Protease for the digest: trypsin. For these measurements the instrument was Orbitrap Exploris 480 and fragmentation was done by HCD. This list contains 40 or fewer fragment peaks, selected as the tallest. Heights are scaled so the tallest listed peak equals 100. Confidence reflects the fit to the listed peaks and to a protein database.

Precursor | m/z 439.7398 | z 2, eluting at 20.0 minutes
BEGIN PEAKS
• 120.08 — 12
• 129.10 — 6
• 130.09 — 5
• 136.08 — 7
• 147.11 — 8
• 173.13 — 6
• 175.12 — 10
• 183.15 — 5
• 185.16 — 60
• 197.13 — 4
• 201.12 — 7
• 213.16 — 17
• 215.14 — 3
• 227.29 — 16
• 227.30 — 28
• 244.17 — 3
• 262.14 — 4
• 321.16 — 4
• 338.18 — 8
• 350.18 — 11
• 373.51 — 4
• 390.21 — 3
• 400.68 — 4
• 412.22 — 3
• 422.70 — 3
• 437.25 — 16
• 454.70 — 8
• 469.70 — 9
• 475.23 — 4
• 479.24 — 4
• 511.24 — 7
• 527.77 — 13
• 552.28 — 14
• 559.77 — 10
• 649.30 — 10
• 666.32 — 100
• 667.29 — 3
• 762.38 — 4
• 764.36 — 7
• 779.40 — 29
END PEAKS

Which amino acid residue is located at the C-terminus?
Arginine, R.

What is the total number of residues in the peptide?
Residue count: 7.

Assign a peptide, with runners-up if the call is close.
VLNDVYR, secure

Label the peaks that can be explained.
136.08 [Imm-Y]; 175.12 [y_1]; 185.16 [a_2]; 213.16 [b_2]; 321.16 [y_2-NH3]; 338.18 [y_2]; 390.21 [y_6²⁺]; 437.25 [y_3]; 552.28 [y_4]; 649.30 [y_5-NH3]; 666.32 [y_5]; 762.38 [y_6-NH3]; 779.40 [y_6]

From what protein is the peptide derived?
Aminopeptidase N (ANPEP, P15144), residues 436 to 442.

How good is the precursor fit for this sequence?
From the calculated m/z, 439.7402, an error of -0.8 ppm follows.